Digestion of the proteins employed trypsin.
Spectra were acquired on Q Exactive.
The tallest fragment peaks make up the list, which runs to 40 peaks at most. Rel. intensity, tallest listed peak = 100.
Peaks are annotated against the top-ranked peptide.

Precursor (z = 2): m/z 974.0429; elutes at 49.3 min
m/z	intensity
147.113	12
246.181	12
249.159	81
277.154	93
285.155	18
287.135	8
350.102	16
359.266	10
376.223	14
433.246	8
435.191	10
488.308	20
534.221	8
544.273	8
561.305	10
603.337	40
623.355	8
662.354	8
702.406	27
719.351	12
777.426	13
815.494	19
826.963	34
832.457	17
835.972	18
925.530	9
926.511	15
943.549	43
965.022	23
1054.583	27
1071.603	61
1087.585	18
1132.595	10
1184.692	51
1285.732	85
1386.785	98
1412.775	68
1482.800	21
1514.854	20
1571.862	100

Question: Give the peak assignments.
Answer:
m/z 147.11: y1 +K
m/z 246.18: y2 +V
m/z 359.27: y3 +L
m/z 488.31: y4 +E
m/z 603.34: y5 +D
m/z 702.41: y6 +V
m/z 815.49: y7 +L
m/z 943.55: y8 +Q
m/z 1071.60: y9 +Q
m/z 1184.69: y10 +L
m/z 1285.73: y11 +T
m/z 1386.79: y12 +T
m/z 1514.85: y13 +Q
m/z 1571.86: y14 +G
m/z 835.97: y15 2+ +V
m/z 277.15: b2 +YL
m/z 376.22: b3 +V
m/z 433.25: b4 +G
m/z 561.31: b5 +Q
m/z 662.35: b6 +T
m/z 1132.60: b10
m/z 925.53: y8-H2O
m/z 926.51: y8-NH3
m/z 1054.58: y9-NH3
m/z 777.43: y14-H2O 2+
m/z 826.96: y15-H2O 2+
m/z 544.27: b5-NH3
m/z 249.16: a2
m/z 285.16: internal VGQ
m/z 287.14: internal GQT

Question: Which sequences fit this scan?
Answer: {"YLVGQTTLQQLVDELVK": "firm"}

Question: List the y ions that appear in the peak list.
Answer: y1, y2, y3, y4, y5, y6, y7, y8, y9, y10, y11, y12, y13, y14 and y15.

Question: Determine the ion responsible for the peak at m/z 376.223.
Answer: m/z 376.223 is assigned as b3, that is, the first 3 residues (YLV), charge 1+.

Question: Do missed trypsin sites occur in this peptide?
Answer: None.